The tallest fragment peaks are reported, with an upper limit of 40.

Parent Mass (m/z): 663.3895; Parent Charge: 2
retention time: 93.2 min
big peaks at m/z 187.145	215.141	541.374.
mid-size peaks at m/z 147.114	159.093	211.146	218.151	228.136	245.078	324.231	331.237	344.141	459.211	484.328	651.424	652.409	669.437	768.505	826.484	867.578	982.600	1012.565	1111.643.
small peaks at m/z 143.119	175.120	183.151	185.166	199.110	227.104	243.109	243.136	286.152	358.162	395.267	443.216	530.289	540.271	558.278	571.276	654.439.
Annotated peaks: 147.114 = y1; 218.151 = y2; 331.237 = y3; 541.374 = y5; 669.437 = y6; 768.505 = y7; 867.578 = y8; 982.600 = y9; 1111.643 = y10; 215.141 = b2; 459.211 = b4; 558.278 = b5; 652.409 = y6-NH3; 540.271 = b5-H2O; 187.145 = a2; 530.289 = a5; 183.151 = internal PI-CO; 211.146 = internal PI; 228.136 = internal VQ; 243.136 = internal LE; 245.078 = internal ED; 324.231 = internal PII; 358.162 = internal LED; 395.267 = internal PIIA; 443.216 = internal EDVV
Possible sequences:
* TLEDVVQPIIAK, probability 0.99
Modified residues: none
Formula: C60H104N14O19
Calculated mass: 1324.7602 Da
Intensity explained: 82%
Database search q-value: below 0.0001
Measured neutral mass: 1324.764 Da
Order not shown by the fragments: T1-L2, P8-I9
Further peaks fit a co-eluting peptide: GGAGAWGDAVPVLR (2+, m/z 663.35): 175.120 = y1; 243.109 = b4; 484.328 = y4; 654.439 = y6; 826.484 = y8; 1012.565 = y9

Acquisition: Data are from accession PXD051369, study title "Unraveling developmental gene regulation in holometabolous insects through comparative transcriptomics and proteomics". Taxon: Bombyx mori. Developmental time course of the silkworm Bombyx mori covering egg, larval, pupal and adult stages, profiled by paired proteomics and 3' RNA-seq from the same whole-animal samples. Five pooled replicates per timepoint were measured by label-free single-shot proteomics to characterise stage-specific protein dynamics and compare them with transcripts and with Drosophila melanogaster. For digestion, trypsin was used. The spectra come from Orbitrap Exploris 480, and fragmentation was by HCD.